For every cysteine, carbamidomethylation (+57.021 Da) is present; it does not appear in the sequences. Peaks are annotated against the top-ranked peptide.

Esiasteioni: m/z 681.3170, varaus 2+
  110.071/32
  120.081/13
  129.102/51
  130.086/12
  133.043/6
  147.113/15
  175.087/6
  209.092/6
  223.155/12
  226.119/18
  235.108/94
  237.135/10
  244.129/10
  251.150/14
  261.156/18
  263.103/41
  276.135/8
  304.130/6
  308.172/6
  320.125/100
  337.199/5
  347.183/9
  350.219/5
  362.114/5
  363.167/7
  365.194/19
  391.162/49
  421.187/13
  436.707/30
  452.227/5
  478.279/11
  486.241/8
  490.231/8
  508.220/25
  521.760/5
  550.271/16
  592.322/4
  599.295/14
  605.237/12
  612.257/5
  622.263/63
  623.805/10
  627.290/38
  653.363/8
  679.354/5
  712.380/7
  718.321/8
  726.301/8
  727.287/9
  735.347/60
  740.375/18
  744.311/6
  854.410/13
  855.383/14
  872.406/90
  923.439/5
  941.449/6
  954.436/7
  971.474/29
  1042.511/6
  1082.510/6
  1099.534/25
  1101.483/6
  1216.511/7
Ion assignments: 110.071 -> immonium H; 120.081 -> immonium F; 129.102 -> y1-H2O; 130.086 -> y1-NH3; 133.043 -> immonium C(cam); 147.113 -> y1; 223.155 -> int HI-CO; 235.108 -> a2; 237.135 -> int VH; 244.129 -> y2-NH3; 251.150 -> int HI; 261.156 -> y2; 263.103 -> b2; 276.135 -> int FGA; 308.172 -> int AVH; 320.125 -> b3; 350.219 -> int VHI; 362.114 -> int NSC; 363.167 -> a4; 365.194 -> int HIN; 391.162 -> b4; 421.187 -> y3; 436.707 -> y7²⁺; 452.227 -> int HINS; 486.241 -> y8²⁺; 490.231 -> b5; 508.220 -> y4; 521.760 -> y9²⁺; 550.271 -> y10²⁺; 599.295 -> a6; 605.237 -> y5-NH3; 622.263 -> y5; 623.805 -> y11²⁺; 627.290 -> b6; 712.380 -> a7; 718.321 -> y6-NH3; 735.347 -> y6; 740.375 -> b7; 854.410 -> b8; 855.383 -> y7-NH3; 872.406 -> y7; 923.439 -> b9-H2O; 941.449 -> b9; 971.474 -> y8; 1042.511 -> y9; 1082.510 -> y10-NH3; 1099.534 -> y10; 1101.483 -> b10
Peptide: DFGAVHINSCNK
Confidence: 99%
Other contenders: nothing close
Modified residues: only the fixed ones | Calculated monoisotopic mass: 1360.6194 Da | Mass error: +0.0 ppm | Intensity explained: 90% | Observed mass: 1360.619 Da | Stretches of unproven order: none

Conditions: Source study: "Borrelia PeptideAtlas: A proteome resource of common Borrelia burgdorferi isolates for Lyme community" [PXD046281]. The sample was sourced from Borreliella burgdorferi. Experimental condition: run type: fraction series; strain: B31-5A4; extract: total proteome, high pH reversed-phase fractionation; fraction: fraction 1.